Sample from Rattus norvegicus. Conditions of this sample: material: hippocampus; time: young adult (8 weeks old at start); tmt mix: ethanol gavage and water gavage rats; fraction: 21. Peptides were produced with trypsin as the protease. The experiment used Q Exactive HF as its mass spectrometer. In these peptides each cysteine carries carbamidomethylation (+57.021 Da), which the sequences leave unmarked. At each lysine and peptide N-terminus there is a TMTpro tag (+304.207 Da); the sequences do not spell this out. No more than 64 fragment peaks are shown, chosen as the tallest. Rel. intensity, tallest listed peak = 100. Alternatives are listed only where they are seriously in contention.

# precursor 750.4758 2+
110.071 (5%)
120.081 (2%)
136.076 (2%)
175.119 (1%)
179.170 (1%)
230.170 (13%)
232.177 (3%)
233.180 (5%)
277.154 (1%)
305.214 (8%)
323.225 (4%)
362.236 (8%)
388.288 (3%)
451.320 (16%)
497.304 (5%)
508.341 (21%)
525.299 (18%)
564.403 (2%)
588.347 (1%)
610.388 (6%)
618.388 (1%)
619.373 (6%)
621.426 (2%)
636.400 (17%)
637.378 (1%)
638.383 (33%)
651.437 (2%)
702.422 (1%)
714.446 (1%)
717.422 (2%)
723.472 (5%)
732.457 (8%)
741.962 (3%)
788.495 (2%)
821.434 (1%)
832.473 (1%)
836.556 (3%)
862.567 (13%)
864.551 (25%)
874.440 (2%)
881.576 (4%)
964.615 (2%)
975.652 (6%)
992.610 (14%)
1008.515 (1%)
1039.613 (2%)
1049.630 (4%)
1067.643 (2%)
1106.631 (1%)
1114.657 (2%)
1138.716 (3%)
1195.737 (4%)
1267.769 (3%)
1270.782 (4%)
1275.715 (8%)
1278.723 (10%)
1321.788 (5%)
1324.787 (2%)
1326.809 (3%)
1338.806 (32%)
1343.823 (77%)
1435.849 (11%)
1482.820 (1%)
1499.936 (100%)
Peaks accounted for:
1499.936 → p
638.383 → b_3
864.551 → b_5
508.341 → y_2
525.299 → b_2
636.400 → y_3
451.320 → y_1
992.610 → b_6
862.567 → y_5
362.236 → b_1
305.214 → intact tag
732.457 → y_4-NH3
975.652 → y_6
610.388 → a_3
619.373 → y_3-NH3
497.304 → a_2
1049.630 → b_7
741.962 → p-NH3²⁺
836.556 → a_5
1138.716 → y_7
964.615 → a_6
136.076 → imm. Y
618.388 → y_3-H2O
Top candidate: GYLLLQGK 99%
PTMs: only the fixed ones
Elemental formula: C58[13C]14H120N12[15N]4O17
Matched intensity: 58%
Backbone bonds with an ion: 6 of 7
Protein match: 25-hydroxycholesterol 7-alpha-hydroxylase (Cyp7b1, Q63688)
Species: Rattus norvegicus
Precursor neutral mass: 1498.937 Da
Order taken from the database: none